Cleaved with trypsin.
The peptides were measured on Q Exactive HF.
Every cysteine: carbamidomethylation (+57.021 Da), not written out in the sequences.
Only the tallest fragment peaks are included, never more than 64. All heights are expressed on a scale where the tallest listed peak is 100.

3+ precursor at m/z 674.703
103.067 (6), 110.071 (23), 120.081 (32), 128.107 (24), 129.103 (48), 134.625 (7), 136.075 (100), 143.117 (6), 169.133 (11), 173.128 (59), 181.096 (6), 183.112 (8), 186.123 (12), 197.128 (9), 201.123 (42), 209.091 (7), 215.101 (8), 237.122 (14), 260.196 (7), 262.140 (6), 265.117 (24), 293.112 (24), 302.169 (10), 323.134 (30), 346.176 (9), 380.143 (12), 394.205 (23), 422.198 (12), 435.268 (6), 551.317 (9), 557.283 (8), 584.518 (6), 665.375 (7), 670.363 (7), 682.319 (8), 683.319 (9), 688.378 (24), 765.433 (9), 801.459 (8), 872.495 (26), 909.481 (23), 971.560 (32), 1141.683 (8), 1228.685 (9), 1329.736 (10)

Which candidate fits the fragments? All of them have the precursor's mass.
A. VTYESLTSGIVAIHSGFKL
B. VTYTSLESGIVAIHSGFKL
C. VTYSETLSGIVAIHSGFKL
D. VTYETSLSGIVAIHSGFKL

A = VTYESLTSGIVAIHSGFKL.

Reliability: firm, 99%
Interpreted peaks: 110.07: imm. H; 120.08: imm. F; 136.08: imm. Y; 173.13: a2; 183.11: b2-H2O; 201.12: b2; 237.12: internal TY-CO; 260.20: y2; 265.12: internal TY; 293.11: internal YE; 302.17: internal SLT; 346.18: b3-H2O; 380.14: internal YES; 551.32: y5; 665.38: y13^2; 670.36: y6-H2O; 688.38: y6; 765.43: y15^2; 801.46: y7; 872.50: y8; 971.56: y9; 1141.68: y11; 1228.69: y12; 1329.74: y13